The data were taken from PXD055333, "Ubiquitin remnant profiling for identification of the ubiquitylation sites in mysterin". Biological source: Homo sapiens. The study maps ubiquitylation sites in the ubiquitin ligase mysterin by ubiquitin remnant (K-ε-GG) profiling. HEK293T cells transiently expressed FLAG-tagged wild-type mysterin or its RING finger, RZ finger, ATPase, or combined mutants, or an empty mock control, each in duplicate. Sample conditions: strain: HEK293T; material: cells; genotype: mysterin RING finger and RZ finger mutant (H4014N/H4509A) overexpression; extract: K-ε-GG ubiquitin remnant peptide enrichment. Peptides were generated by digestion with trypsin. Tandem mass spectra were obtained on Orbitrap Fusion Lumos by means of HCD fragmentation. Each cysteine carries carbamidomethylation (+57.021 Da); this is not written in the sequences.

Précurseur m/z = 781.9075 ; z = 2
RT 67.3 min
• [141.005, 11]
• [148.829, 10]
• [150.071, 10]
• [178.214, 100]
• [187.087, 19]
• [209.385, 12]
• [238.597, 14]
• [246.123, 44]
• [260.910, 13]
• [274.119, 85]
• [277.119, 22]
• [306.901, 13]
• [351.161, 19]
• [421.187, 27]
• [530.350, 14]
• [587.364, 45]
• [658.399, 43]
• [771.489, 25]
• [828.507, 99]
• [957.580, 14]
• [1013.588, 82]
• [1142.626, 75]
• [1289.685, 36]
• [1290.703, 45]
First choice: SWFEGQGLAGK[+114.0429]LR
P(correct): 0.99
Formula: C70H107N21O20
Theoretical neutral mass: 1561.8001 Da
Backbone bonds with an ion: 8 of 12
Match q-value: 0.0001
Stretches of unproven order: S1-W2, G5-Q6, K11-R13
What each peak is: 530.350 is y3, 587.364 is y4, 658.399 is y5, 771.489 is y6, 828.507 is y7, 1013.588 is y9, 1142.626 is y10, 1289.685 is y11, 274.119 is b2, 421.187 is b3, 246.123 is a2, 277.119 is int(FE)